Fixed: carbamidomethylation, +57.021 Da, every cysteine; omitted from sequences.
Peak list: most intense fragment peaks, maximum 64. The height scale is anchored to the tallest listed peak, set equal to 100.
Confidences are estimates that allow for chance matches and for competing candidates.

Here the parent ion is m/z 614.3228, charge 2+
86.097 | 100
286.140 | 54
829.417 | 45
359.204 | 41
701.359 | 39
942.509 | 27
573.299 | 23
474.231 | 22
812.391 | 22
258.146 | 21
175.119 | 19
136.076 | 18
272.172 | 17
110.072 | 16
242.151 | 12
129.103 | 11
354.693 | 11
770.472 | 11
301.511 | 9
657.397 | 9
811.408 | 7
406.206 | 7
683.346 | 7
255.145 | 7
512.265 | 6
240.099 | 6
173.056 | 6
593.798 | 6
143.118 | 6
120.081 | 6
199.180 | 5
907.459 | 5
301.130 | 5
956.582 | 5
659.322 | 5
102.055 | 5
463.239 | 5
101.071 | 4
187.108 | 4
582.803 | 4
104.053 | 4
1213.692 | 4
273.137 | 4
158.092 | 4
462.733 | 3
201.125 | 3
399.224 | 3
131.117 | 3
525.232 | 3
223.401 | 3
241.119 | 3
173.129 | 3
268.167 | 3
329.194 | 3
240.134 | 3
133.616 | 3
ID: DGLLQQVDSPR (very high, 99%)
Modifications: none | Theoretical neutral mass: 1226.6255 Da | Share of listed intensity explained: 71% | Bonds covered: 9 of 10 | Neutral mass: 1226.631 Da
Fragment ions: y1 at 175.12 | y2 at 272.17 | y3 at 359.20 | y4 at 474.23 | y5 at 573.30 | y6 at 701.36 | y7 at 829.42 | y8 at 942.51 | b2 at 173.06 | b3 at 286.14 | b4 at 399.22 | y1-NH3 at 158.09 | y2-NH3 at 255.15 | y6-H2O at 683.35 | y7-H2O at 811.41 | y7-NH3 at 812.39 | y7-H2O^2+ at 406.21 | y8-NH3^2+ at 463.24 | a3 at 258.15 | int. LQ at 242.15 | immonium L/I at 86.10 | immonium Q at 101.07

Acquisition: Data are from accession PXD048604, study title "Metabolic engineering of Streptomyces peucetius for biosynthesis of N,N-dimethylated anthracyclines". Species of origin: Streptomyces peucetius subsp. caesius. Digestion protease: trypsin. Instrument = Q Exactive HF; fragmentation = HCD.